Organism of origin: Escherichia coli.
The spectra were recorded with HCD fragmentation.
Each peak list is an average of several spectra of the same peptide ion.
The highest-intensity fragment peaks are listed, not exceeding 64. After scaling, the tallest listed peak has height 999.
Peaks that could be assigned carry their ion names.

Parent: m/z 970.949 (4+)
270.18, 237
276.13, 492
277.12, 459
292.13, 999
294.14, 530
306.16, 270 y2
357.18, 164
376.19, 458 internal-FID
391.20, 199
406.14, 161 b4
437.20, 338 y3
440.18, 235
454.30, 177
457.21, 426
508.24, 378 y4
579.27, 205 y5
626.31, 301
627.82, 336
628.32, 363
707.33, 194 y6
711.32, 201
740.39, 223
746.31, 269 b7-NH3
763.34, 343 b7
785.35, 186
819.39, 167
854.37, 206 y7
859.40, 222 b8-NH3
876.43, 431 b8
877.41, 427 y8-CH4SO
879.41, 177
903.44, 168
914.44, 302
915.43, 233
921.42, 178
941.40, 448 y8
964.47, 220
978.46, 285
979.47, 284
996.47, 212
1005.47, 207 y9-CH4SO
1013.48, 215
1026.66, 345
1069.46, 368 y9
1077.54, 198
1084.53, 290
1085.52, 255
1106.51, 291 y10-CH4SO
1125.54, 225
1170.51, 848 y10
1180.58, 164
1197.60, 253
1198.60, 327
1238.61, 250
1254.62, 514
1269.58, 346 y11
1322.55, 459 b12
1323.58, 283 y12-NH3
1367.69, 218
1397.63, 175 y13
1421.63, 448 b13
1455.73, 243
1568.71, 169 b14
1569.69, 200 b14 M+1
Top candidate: SGM(ox)NPFLLDSEDVFIDLLTDSGTGAVTQSM(ox)QAAMMR
Certainty: 0.99
Mods: oxidation on M3 and oxidation on M30
Molecular formula: C163H262N42O59S4
Monoisotopic mass: 3879.7675 Da
Intensity explained: 42%
Cleavages seen: 17 of 35
Protein's organism: Escherichia coli
Stretches of unproven order: S1-N4, P5-L7, D9-D12, I15-T23, G24-A25, M35-R36